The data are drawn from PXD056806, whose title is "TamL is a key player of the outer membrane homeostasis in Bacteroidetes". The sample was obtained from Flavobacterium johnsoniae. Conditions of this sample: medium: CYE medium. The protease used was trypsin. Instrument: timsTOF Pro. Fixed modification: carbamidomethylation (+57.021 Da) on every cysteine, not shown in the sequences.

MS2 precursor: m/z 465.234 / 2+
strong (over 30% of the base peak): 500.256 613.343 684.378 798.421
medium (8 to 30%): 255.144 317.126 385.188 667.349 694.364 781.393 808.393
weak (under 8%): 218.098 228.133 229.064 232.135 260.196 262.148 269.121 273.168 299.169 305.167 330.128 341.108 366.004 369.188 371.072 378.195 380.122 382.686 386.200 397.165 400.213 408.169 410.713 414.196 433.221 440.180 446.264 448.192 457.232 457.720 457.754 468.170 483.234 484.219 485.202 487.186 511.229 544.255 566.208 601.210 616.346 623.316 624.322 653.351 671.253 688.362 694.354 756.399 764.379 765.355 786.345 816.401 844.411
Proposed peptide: MNAINNPR [0.99]
Calculated monoisotopic mass: 928.4549 Da; Matched intensity: 71%; Organism: Flavobacterium johnsoniae
Interpreted peaks:
m/z 684.378: y6
m/z 500.256: y4
m/z 798.421: y7
m/z 613.343: y5
m/z 781.393: y7-NH3
m/z 255.144: y2-NH3
m/z 317.126: b3
m/z 667.349: y6-NH3
m/z 369.188: y3-NH3
m/z 229.064: b2-NH3
m/z 228.133: internal-IN
m/z 483.234: y4-NH3
m/z 544.255: b5
m/z 299.169: internal-NAI
m/z 218.098: a2